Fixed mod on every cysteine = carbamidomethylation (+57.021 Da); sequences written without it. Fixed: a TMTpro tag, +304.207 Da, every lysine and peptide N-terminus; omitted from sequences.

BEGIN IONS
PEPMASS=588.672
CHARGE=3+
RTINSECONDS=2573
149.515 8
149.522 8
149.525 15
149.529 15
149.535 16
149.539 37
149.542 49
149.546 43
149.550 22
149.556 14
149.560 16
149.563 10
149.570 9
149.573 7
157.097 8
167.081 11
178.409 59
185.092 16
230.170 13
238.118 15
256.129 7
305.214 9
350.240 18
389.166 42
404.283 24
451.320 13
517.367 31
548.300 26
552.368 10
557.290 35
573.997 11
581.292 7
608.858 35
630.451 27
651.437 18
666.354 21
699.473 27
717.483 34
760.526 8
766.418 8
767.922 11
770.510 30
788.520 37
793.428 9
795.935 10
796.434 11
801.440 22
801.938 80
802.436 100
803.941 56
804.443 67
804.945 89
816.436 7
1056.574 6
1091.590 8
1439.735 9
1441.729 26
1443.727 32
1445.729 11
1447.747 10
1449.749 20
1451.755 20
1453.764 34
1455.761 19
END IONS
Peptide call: QDLTTLDVTK plus a sodium ion in place of a proton (+21.982 Da), site not determined
Confidence in the match: less likely
Annotation: 305.214 = tag ion, 451.320 = y1, 548.300 = b2, 552.368 = y2, 608.858 = y8 2+, 651.437 = y3

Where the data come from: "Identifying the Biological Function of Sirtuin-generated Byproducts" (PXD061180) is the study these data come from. The sample was sourced from Homo sapiens. Recorded for this sample: strain: HCT116; material: cell lysate; extract: soluble fraction after 48-58 °C heat gradient; multiplexed treatments: water control, O-acetyl-ADP-ribose, ADP-ribose, nicotinamide, NAD, AMP (1 mM each). Protease used: trypsin. Spectra were recorded on Orbitrap Fusion Lumos using HCD fragmentation.